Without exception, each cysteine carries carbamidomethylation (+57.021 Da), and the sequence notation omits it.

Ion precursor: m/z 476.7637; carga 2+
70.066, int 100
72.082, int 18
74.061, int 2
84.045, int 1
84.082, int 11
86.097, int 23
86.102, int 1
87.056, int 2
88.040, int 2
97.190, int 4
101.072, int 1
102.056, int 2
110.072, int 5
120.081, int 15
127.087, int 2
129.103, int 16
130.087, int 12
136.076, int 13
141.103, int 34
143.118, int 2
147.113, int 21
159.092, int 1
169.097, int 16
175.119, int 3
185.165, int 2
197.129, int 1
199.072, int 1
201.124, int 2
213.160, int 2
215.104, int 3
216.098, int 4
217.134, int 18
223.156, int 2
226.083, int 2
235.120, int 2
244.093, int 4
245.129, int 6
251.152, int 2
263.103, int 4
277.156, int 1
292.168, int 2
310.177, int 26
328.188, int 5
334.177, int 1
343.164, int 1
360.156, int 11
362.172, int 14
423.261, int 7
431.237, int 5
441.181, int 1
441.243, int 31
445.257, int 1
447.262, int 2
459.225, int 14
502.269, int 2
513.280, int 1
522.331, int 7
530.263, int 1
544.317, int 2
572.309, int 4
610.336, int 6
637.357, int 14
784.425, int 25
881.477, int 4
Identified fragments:
147.11 y1 +K
310.18 y2 +Y
423.26 y3 +L
522.33 y4 +V
637.36 y5 +D
784.43 y6 +F
881.48 y7 +P
441.24 y7++
169.10 b2 +AP
530.26 b5 +FDV
129.10 y1-H2O
130.09 y1-NH3
292.17 y2-H2O
141.10 a2
502.27 a5
185.17 int. VL-CO
213.16 int. VL
215.10 int. DV
217.13 int. PF-CO
245.13 int. PF
263.10 int. FD
277.16 int. LY
328.19 int. DVL
360.16 int. PFD
362.17 int. FDV
459.23 int. PFDV
572.31 int. PFDVL
70.07 immonium P
72.08 immonium V
84.08 immonium K-NH3
86.10 immonium L/I
88.04 immonium D
120.08 immonium F
136.08 immonium Y
Likeliest peptide: APFDVLYK (confidence 99%)
Modified residues: none
Chemical formula: C47H69N9O12
Calculated mass: 951.5066 Da
Share of listed intensity explained: 87%
Measured neutral mass: 951.513 Da
Residues the ladder does not order: none

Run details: The proteins underwent trypsin digestion. Which instrument? Q Exactive HF.